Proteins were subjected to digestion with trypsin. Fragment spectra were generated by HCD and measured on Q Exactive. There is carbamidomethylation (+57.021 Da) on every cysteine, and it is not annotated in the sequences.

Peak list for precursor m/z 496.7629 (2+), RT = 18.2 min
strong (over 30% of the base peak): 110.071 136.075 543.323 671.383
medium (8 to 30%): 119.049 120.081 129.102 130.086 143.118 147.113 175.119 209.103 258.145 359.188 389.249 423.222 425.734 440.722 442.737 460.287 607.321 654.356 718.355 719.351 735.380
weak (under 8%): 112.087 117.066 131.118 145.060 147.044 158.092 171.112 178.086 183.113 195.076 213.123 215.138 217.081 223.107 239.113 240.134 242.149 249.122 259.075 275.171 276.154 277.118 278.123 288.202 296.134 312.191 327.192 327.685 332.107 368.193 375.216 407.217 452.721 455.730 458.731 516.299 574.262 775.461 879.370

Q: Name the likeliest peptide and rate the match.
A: {"SGLQM[+15.9949]ATLR": "98%"}

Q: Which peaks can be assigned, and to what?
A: 112.09 = Imm-R-NH3, 117.07 = a(2), 145.06 = b(2), 158.09 = y(1)-NH3, 175.12 = y(1), 240.13 = b(3)-H2O, 258.15 = b(3), 288.20 = y(2), 359.19 = y(6)-H2O 2+, 368.19 = y(6) 2+, 389.25 = y(3), 460.29 = y(4), 543.32 = y(5)-CH4SO, 607.32 = y(5), 671.38 = y(6)-CH4SO, 718.36 = y(6)-NH3, 735.38 = y(6)

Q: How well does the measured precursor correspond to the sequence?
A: The mass error is -0.8 ppm, as the calculated m/z is 496.7633.

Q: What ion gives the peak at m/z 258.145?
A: mz=258.145; ion=b(3); description=the first 3 residues (SGL), charge 1+

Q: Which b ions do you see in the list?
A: b2 and b3.